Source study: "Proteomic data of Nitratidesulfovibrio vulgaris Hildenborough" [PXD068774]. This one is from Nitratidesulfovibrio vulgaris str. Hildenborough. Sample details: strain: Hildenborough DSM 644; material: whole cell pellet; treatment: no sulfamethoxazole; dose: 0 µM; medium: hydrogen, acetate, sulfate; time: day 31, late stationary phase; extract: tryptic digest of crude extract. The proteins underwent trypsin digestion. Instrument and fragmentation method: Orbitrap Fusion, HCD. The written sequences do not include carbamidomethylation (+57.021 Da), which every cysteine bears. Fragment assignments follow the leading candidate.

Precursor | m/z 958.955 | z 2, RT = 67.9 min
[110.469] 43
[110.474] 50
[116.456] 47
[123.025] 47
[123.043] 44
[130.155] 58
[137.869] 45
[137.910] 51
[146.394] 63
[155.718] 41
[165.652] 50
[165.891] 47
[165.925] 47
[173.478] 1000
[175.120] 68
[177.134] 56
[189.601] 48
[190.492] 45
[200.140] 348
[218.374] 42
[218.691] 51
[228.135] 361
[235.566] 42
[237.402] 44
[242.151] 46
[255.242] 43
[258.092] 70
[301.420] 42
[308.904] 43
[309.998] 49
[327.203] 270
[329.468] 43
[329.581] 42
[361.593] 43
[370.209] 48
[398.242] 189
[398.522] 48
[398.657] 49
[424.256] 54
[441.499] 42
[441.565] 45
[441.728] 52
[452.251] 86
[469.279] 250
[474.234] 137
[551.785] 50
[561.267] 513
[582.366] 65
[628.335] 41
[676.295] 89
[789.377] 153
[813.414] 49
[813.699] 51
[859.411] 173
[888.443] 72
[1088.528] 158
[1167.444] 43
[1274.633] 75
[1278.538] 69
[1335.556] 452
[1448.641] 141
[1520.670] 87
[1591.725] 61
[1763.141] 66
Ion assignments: 175.120 is y1; 200.140 is a2; 228.135 is b2; 242.151 is int. VAA; 327.203 is b3; 398.242 is b4; 452.251 is b5-NH3; 469.279 is b5; 474.234 is y4; 561.267 is y5; 582.366 is b6; 676.295 is y6; 789.377 is y7; 888.443 is y8; 1278.538 is y11; 1335.556 is y12; 1448.641 is y13
Best candidate: NIVAAIGCDDVIDSPSDR
Confidence: firm, 99%
Could also be: none in contention
Modifications: only the fixed ones
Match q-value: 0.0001
Taxon: Nitratidesulfovibrio vulgaris
Stretches of unproven order: N1-I2, C8-D10, P15-D17